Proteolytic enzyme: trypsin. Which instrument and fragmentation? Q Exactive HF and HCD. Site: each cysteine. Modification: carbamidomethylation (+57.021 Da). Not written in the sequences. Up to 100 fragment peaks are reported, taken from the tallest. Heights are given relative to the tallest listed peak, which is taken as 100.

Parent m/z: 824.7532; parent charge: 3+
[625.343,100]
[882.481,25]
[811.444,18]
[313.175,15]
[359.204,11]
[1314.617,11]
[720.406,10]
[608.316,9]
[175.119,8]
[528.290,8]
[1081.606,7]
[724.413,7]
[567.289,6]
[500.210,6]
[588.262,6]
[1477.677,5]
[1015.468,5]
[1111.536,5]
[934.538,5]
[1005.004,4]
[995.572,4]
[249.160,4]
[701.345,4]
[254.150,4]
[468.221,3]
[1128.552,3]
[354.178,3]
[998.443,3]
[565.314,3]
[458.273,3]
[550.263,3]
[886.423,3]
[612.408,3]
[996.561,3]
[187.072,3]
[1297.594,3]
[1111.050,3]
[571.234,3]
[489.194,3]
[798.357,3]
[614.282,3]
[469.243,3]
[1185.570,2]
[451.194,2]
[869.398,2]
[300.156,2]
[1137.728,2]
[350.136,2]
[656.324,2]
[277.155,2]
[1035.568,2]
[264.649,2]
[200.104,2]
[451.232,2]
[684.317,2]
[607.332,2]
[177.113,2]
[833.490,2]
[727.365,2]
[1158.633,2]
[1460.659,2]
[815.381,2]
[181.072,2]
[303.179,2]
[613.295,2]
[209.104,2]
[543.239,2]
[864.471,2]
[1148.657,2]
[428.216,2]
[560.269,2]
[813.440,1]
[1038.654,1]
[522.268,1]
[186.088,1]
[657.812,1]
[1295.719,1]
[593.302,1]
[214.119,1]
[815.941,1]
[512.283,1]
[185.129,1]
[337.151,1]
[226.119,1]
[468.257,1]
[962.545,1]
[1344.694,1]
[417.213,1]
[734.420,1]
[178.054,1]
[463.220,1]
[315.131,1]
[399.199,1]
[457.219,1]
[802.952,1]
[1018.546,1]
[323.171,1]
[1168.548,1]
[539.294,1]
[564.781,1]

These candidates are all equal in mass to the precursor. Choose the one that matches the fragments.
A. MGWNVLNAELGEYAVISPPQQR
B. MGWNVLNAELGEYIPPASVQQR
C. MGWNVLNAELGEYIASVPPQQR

C = MGWNVLNAELGEYIASVPPQQR.

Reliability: very high, 99%
Fragment matches: 175.119 (y1), 185.129 (int IA), 186.088 (int NA), 187.072 (int GE), 214.119 (int NV), 226.119 (int PQ), 249.160 (int YI-CO), 264.649 (y4(2+)), 277.155 (int YI), 300.156 (int ELG), 303.179 (y2), 313.175 (y5(2+)), 315.131 (int NAE), 323.171 (int PPQ), 350.136 (int GEY), 354.178 (int PQQ), 428.216 (int LNAE), 451.232 (int PPQQ), 457.219 (int GWNV), 463.220 (int LGEY), 489.194 (b4), 528.290 (y4), 560.269 (a5), 571.234 (b5-NH3), 588.262 (b5), 608.316 (y5-NH3), 625.343 (y5), 684.317 (b6-NH3), 701.345 (b6), 724.413 (y6), 798.357 (b7-NH3), 811.444 (y7), 815.381 (b7), 864.471 (y8-H2O), 869.398 (b8-NH3), 882.481 (y8), 886.423 (b8), 995.572 (y9), 998.443 (b9-NH3), 1015.468 (b9), 1111.536 (b10-NH3), 1128.552 (b10), 1158.633 (y10), 1168.548 (b11-NH3), 1185.570 (b11), 1297.594 (b12-NH3), 1314.617 (b12), 1344.694 (y12), 1460.659 (b13-NH3), 1477.677 (b13)